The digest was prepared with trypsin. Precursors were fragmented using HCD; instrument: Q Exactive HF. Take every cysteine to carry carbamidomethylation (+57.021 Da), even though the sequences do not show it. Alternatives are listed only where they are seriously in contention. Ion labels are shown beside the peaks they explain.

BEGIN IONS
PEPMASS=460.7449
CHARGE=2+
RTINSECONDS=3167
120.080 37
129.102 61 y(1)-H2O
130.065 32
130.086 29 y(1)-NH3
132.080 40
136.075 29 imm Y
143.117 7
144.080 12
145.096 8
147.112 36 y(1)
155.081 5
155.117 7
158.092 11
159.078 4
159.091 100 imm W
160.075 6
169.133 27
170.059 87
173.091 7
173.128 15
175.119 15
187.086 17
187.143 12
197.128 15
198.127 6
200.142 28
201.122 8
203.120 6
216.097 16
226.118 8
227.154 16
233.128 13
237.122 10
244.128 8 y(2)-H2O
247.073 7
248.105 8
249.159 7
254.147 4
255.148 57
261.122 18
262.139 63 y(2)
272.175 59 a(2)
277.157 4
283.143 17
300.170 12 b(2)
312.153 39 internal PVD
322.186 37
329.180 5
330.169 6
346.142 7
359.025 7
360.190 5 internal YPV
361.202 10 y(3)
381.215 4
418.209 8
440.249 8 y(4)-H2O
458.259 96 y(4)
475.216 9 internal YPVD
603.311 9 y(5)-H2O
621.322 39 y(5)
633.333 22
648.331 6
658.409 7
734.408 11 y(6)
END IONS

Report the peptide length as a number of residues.
7 residues in total.

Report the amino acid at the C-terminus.
K (lysine).

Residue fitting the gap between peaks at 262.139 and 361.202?
The peaks are 99.063 apart, matching valine (V) with residue mass 99.068.

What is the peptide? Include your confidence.
WLYPVDK (0.99)

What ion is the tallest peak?
The signal at m/z 159.091 is annotated imm W: the immonium ion of tryptophan.

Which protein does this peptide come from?
Lipid scramblase CLPTM1L (Clptm1l, Q8BXA5), residues 512 to 518.